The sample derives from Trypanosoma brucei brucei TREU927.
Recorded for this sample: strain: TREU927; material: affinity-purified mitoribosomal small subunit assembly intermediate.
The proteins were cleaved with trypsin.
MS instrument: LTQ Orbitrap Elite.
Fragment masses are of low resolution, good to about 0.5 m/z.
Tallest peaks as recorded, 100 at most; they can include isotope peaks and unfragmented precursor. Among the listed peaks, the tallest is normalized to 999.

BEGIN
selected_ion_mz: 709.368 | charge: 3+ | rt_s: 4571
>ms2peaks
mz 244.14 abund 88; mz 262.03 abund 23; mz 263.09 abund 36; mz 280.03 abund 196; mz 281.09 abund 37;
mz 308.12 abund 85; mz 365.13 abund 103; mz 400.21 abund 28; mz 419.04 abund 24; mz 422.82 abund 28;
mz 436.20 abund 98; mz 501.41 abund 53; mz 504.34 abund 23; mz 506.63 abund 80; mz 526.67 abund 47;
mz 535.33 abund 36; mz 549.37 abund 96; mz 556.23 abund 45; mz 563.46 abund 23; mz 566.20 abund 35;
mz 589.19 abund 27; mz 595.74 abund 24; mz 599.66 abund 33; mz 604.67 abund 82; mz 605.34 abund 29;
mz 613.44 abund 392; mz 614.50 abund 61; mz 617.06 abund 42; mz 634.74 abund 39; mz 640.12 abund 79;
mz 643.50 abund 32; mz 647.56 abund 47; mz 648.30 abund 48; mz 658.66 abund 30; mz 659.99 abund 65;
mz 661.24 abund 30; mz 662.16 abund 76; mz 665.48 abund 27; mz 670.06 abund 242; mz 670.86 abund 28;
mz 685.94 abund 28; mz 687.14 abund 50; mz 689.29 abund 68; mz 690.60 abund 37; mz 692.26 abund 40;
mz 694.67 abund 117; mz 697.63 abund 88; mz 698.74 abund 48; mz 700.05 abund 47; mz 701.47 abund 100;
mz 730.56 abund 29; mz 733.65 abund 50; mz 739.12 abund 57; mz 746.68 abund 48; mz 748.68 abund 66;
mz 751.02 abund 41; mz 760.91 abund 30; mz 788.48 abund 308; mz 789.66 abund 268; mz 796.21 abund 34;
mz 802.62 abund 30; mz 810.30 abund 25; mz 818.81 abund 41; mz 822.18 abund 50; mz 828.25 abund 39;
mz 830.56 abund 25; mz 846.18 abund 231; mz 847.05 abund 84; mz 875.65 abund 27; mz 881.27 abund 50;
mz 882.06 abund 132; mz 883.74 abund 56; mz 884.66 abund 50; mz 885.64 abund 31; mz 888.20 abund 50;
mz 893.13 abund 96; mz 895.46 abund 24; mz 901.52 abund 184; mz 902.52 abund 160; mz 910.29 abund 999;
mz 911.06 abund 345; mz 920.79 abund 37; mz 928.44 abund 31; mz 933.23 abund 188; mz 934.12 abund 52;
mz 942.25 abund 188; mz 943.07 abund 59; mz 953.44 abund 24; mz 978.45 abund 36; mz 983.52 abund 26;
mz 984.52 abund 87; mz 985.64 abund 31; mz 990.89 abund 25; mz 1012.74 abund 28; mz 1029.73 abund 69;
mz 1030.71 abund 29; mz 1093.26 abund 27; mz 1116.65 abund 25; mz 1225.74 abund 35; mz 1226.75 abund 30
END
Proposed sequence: C[Carbamidomethyl]FGALNADILQISSLTGVPK and a sodium ion in place of a proton (+21.982 Da), position not fixed by the fragments
Confidence: 90%
Source protein: Uncharacterized protein (Tb06.26G9.580, Q587C2)
Taxon: Trypanosoma brucei
Precursor neutral mass: 2125.082 Da
Assignments: 244.14 y2, 400.21 y4, 501.41 y5, 701.47 y7, 788.48 y8, 901.52 y9, 846.18 y16^2, 910.29 y18^2, 983.52 y19^2, 308.12 b2, 365.13 b3, 436.20 b4, 984.52 b9, 613.44 b11^2, 670.06 b12^2, 942.25 b18^2, 933.23 b18-18^2, 280.03 a2, 549.37 b10^2 or b5, 985.64 b9+i